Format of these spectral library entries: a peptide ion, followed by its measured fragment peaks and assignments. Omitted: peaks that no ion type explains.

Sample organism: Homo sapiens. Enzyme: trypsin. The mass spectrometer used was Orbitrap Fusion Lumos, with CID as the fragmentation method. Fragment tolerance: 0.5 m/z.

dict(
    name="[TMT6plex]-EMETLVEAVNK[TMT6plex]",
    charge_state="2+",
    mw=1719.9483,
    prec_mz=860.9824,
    mz_array=np.array([789.5,833.5,660.5,490.3,619.4,888.6,932.6,720.3,1061.6,589.4,376.3,1231.7,1102.7,1132.5,816.4,359.2,815.5,1001.7,590.5,1362.8,817.3]),
    intensity_array=np.array([100,94,92,85,72,61,54,51,50,46,46,45,37,35,33,32,28,26,23,20,20]),
    annotation=["y5","b5","y4","y2 or b2","b3","y6","b6","b4","b7","y3","y1","y9","y8","b8","b5-NH3","b1","b5-H2O","y7","y3 isotope","y10","b5-NH3 isotope"]
)
Estimated probability: 99%

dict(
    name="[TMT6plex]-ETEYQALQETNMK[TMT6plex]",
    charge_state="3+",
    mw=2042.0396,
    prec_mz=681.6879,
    mz_array=np.array([476.6,376.4,533.2,507.4,661.3,621.4,951.5,722.5,1064.6,851.5,440.9,508.4,723.5,377.4,880.5,622.4,852.5,597.2,652.5,604.4,490.6,881.5,962.5,705.4,833.5,646.5,589.4,734.4,979.5,752.4,963.6,1192.6]),
    intensity_array=np.array([100,94,88,57,53,45,42,41,35,30,26,24,22,22,21,20,18,17,16,15,15,15,14,13,13,13,13,11,11,10,10,9]),
    annotation=["b6++","y1","b7++","y2","b9++","y3","b6","y4","b7","y5","b5++","y2 isotope","y4 isotope","y1 isotope","b5","y3 isotope","y5 isotope","b8++","b9-H2O++","y3-NH3","y6++","b5 isotope","y6-NH3","y4-NH3","y5-H2O","y9++","b3","b4-H2O","y6","b4","y6-NH3 isotope","b8"]
)
Estimated probability: 99%

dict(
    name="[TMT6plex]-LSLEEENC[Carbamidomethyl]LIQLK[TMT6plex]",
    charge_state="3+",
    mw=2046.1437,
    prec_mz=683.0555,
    mz_array=np.array([716.1,836.5,376.3,617.4,489.4,659.5,602.8,730.6,1317.8,618.4,600.5,1430.8,801.2,377.2,843.7,490.5,1204.6,502.4,365.9]),
    intensity_array=np.array([100,87,76,63,45,35,32,24,15,9,8,8,8,7,6,5,5,5,5]),
    annotation=["b10++","b12++","y1","y3","y2","b9++","b8++","y4","b9","y3 isotope","y3-NH3","b10","b5 or y11-NH3++","y1 isotope","y5","y2 isotope","b8","y6++","y4++"]
)
Estimated probability: 99%

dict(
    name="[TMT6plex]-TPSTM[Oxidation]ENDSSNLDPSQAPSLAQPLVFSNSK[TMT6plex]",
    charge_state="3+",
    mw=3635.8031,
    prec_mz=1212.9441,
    mz_array=np.array([1120.7,1637.7,1000.7,809.1,1010.9,1617.0,1522.7,1319.8,811.5,1248.8,1058.3,844.5,1949.9,1121.7,1259.1,1638.8,1413.7,1159.7,1186.2,1249.9,1617.9,1487.4,910.7,1195.1,664.4,1409.7,1687.9,1102.7,1114.7,1950.9,1171.8,1653.8,1821.8,560.8,1523.7,497.4,812.5,1277.7,625.0,1150.5,1295.6,588.4,1373.2,1278.7,1521.8]),
    intensity_array=np.array([100,94,87,63,62,59,43,41,39,32,29,22,20,17,15,14,13,13,11,11,10,10,10,9,9,8,8,8,8,8,7,7,7,6,6,6,6,6,6,5,5,5,5,5,5]),
    annotation=["y8","b13","y17++","y13++","b17++","y13","b12","y10","y5","y9","y18++","y14++","b16","y8 isotope","b22++ or y22++","b13 isotope","b25++","b20++","b21-H2O++","y9 isotope","y13 isotope","b26++","y6","b21++","y4","b11","y14","y8-H2O","y19++","b16 isotope","y20++","y29++","b15","y8++","b12 isotope","b3-H2O","y5 isotope","b10-H2O","y9++","b20-H2O++","b10","a4","y24++","b10-H2O isotope","b27-H2O++"]
)
Estimated probability: 99%